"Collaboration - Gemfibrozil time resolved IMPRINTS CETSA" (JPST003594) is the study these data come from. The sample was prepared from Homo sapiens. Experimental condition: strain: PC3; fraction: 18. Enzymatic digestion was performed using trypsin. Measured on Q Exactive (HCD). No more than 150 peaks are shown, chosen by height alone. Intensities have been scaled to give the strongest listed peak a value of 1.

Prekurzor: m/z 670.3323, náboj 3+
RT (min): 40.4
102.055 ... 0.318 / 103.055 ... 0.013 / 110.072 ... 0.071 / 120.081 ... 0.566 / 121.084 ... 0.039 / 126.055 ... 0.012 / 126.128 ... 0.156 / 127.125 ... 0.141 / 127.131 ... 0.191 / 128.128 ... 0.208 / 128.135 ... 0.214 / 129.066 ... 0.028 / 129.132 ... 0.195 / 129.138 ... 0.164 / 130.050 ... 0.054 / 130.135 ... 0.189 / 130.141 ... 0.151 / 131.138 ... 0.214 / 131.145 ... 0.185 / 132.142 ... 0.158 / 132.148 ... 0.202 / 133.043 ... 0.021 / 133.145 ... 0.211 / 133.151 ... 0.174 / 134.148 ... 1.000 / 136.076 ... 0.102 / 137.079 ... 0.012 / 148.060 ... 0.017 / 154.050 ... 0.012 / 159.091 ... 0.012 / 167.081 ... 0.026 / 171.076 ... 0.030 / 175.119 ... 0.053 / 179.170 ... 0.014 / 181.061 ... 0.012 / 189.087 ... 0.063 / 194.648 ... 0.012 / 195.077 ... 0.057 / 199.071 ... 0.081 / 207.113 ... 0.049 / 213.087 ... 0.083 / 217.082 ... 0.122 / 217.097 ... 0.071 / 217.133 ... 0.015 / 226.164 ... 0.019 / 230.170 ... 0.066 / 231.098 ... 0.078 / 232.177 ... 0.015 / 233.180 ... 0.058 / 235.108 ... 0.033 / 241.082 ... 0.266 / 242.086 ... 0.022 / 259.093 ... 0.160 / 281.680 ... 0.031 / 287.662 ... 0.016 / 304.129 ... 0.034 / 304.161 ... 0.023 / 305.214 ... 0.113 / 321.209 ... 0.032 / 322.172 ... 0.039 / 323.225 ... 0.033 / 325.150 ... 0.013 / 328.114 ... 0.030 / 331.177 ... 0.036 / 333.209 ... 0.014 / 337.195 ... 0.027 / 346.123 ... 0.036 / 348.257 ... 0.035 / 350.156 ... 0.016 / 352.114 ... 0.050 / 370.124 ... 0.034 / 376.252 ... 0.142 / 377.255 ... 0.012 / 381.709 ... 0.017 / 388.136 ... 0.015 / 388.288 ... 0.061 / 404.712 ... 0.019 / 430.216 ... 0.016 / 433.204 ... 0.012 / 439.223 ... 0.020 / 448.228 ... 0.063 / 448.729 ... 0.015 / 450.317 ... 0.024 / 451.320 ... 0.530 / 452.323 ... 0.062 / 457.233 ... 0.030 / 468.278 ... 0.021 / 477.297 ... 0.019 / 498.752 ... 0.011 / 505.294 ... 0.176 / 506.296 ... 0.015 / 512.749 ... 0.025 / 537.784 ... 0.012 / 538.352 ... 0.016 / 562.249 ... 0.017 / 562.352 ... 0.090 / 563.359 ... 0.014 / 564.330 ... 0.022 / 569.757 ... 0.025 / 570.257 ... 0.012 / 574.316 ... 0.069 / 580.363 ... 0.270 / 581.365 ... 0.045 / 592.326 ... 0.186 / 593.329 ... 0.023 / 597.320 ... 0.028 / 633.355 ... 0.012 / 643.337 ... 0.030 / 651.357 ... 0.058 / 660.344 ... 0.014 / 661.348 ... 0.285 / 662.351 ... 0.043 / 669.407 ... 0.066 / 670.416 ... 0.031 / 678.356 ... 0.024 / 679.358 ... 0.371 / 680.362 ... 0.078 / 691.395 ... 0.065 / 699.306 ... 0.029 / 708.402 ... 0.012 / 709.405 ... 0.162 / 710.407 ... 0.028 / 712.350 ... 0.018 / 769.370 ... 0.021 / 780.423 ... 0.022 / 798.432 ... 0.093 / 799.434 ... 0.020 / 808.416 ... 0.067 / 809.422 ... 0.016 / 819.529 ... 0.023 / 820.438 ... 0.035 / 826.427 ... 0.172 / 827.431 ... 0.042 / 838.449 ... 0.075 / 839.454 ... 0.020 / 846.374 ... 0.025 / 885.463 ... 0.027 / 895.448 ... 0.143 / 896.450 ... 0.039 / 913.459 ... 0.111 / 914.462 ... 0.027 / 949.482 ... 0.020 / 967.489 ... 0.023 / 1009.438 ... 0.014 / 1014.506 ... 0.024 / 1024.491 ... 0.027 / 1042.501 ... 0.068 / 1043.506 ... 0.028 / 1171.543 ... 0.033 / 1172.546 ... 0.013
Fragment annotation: imm E (102.06); imm F (120.08); imm F isotope (121.08); reporter (126.13); reporter (127.13); reporter (127.13); reporter (128.13); reporter (128.14); reporter (129.13); reporter (129.14); reporter (130.14); reporter (130.14); reporter (131.14); reporter (131.15); reporter (132.14); reporter (132.15); reporter (133.15); reporter (133.15); reporter (134.15); internal ES-CO (189.09); internal ES-H2O (199.07); internal SF-CO (207.11); internal ES (217.08); internal SF-H2O (217.10); y1^2 (226.16); internal EE-CO (231.10); internal SF (235.11); internal EE-H2O (241.08); internal EE-H2O isotope (242.09); internal EE (259.09); y2-H2O^2 (281.68); intact tag (305.21); internal SEE-H2O (328.11); internal SEE (346.12); a1 (348.26); internal EEE-H2O (370.12); b1 (376.25); b1 isotope (377.26); internal EEE (388.14); y1 (451.32); y1 isotope (452.32); a2 (477.30); b2 (505.29); b2 isotope (506.30); y2-H2O (562.35); y2-H2O isotope (563.36); a3 (564.33); b3-H2O (574.32); y2 (580.36); y2 isotope (581.37); b3 (592.33); b3 isotope (593.33); b4-H2O (661.35); b4-H2O isotope (662.35); b4 (679.36); b4 isotope (680.36); y3-H2O (691.40); y3 (709.41); y3 isotope (710.41); a5 (798.43); a5 isotope (799.43); b5-H2O (808.42); b5-H2O isotope (809.42); y4-H2O (820.44); b5 (826.43); b5 isotope (827.43); y4 (838.45); y4 isotope (839.45); a6 (885.46); b6-H2O (895.45); b6-H2O isotope (896.45); b6 (913.46); b6 isotope (914.46); y5-H2O (949.48); y5 (967.49); a7 (1014.51); b7-H2O (1024.49); b7 (1042.50); b7 isotope (1043.51); b8 (1171.54); b8 isotope (1172.55)
Putative peptide: [+304.2071]-AESSFSEEEEEK[+304.2071]
Est. probability: 0.99
Theoretical neutral mass: 2007.9770 Da
Bond coverage: 11 of 11
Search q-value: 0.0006
Protein: COMM domain-containing protein 10 (COMMD10, Q9Y6G5)
Residues: 45-56